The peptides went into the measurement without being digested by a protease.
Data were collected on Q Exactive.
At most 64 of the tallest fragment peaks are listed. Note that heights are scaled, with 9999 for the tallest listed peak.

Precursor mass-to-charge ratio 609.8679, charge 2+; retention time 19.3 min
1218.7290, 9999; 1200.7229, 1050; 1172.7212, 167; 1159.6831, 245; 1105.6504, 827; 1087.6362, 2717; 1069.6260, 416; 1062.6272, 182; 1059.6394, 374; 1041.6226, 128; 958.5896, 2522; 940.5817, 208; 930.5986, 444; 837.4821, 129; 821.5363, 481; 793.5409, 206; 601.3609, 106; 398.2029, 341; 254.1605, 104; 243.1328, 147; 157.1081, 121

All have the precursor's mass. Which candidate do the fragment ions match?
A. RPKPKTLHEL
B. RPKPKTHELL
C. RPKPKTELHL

A, that is, RPKPKTLHEL. b and y ions matched in the spectrum: 7 for A, 4 for B and 4 for C.

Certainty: near certain, 99%
Ions assigned: y2-H2O at 243.13; b2 at 254.16; y3 at 398.20; prec-NH3^2+ at 601.36; a7 at 793.54; b7 at 821.54; y7 at 837.48; a8 at 930.60; b8-H2O at 940.58; b8 at 958.59; a9 at 1059.64; y9 at 1062.63; b9-H2O at 1069.63; b9 at 1087.64; prec at 1218.73